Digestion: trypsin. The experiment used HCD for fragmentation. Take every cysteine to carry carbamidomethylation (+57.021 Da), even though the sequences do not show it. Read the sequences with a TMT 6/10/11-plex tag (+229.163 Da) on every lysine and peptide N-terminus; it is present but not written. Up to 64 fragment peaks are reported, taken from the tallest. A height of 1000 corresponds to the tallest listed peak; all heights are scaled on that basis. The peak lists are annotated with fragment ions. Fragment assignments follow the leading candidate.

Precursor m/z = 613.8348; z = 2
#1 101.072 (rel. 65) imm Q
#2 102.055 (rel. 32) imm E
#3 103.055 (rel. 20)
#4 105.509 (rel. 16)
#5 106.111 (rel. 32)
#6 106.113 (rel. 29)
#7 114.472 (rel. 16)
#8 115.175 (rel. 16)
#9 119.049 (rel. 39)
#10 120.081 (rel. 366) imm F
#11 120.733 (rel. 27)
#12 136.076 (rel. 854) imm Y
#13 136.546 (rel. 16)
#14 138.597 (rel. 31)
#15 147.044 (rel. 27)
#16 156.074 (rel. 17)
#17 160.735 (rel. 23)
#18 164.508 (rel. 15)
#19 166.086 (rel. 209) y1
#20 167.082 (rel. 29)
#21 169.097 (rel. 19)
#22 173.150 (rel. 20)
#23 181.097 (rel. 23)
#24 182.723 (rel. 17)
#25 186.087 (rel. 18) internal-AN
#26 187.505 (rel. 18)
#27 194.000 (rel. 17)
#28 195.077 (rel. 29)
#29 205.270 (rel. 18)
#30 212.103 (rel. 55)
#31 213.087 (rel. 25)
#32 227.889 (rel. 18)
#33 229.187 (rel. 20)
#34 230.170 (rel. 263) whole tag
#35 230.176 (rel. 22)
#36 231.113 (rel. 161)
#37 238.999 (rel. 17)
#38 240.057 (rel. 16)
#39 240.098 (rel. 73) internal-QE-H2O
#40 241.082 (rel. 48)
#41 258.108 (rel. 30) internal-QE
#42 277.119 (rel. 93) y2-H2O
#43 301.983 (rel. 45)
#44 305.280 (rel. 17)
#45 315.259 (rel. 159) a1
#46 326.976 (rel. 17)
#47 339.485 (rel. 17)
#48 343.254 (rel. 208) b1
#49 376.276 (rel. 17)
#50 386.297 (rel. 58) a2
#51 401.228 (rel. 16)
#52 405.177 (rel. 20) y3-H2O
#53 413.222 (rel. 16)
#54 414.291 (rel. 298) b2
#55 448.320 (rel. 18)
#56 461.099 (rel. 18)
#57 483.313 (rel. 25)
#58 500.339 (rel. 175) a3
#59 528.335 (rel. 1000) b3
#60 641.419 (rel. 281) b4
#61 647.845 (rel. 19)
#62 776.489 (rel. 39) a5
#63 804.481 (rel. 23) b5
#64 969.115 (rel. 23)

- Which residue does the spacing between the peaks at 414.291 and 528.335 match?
  That is a gap of 114.044, so it matches asparagine (N) (residue mass 114.043).

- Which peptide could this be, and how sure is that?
  LANLYQEF [95%]

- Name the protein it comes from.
  Enolase (Eno, P15007), residues 344 to 351.

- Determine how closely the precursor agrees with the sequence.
  Calculated m/z: 613.8346; error: +0.4 ppm.